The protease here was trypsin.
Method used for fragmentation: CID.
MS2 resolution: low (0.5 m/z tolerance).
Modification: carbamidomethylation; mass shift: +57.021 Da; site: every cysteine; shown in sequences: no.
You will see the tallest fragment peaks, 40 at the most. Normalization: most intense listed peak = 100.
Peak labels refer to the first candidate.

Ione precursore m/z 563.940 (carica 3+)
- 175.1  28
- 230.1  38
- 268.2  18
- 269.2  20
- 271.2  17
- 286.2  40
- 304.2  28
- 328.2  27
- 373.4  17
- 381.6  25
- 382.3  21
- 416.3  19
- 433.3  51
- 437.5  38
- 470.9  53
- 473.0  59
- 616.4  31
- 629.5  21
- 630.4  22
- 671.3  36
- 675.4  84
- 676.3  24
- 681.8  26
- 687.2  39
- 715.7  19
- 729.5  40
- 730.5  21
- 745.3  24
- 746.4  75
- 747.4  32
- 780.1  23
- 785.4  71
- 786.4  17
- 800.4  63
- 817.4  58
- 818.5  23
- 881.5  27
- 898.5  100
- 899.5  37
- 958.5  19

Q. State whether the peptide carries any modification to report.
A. Yes, it is modified: acetylation on the N-terminus and oxidation on M1.

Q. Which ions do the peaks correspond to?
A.
175.1 → y1
304.2 → y2
373.4 → b6^2
416.3 → y3-NH3
433.3 → y3
437.5 → b7^2
473.0 → b8^2
629.5 → b11^2
675.4 → y5
676.3 → y5 isotope
745.3 → b6
746.4 → y6
747.4 → y6 isotope
817.4 → y7
818.5 → y7 isotope

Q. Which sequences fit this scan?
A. [Acetyl]-M[Oxidation]EKVQAQAAELEER
Reliability: 98%
Next best: none found

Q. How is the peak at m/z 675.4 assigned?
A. The ion y5 accounts for m/z 675.4: the last 5 residues (ELEER), charge 1+.